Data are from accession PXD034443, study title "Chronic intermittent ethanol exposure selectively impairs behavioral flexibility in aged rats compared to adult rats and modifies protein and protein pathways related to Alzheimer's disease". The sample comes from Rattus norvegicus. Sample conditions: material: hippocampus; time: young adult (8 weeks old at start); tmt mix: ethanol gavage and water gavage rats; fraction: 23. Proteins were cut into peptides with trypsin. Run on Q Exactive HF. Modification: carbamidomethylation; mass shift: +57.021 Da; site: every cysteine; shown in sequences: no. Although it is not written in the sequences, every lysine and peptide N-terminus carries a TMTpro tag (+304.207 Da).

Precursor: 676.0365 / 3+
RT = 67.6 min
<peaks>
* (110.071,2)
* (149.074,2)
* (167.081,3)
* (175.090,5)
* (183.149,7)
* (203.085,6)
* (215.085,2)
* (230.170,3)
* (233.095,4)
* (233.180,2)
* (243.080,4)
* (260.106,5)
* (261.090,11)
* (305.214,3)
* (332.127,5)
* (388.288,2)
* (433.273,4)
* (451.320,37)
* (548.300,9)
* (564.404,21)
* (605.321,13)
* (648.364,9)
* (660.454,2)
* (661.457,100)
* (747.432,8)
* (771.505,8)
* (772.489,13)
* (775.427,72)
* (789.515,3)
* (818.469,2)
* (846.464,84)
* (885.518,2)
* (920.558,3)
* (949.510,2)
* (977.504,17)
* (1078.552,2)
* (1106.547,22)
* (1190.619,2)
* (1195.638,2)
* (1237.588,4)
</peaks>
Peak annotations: 451.320 [y1 +K], 564.404 [y2 +L], 661.457 [y3 +P], 789.515 [y4 +Q], 920.558 [y5 +M], 433.273 [b1 +Q], 548.300 [b2 +D], 605.321 [b3 +G], 775.427 [b5 +AV], 846.464 [b6 +A], 977.504 [b7 +M], 1106.547 [b8 +E], 1237.588 [b9 +M], 771.505 [y4-H2O], 772.489 [y4-NH3], 747.432 [a5], 818.469 [a6], 949.510 [a7], 1078.552 [a8], 175.090 [int AM-CO], 203.085 [int AM], 233.095 [int ME-CO], 243.080 [int ME-H2O], 260.106 [int MQ], 261.090 [int ME], 332.127 [int AME], 305.214 [cleaved tag]
Top hit: QDGAVAMEMQPLK
Probability: 0.99
Lower-ranked matches: n/a
Calculated monoisotopic mass: 2025.0884 Da; Precursor mass error: -0.4 ppm; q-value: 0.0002; Protein match: Plasma membrane calcium-transporting ATPase 3 (Atp2b3, Q64568); Order taken from the database: A4-V5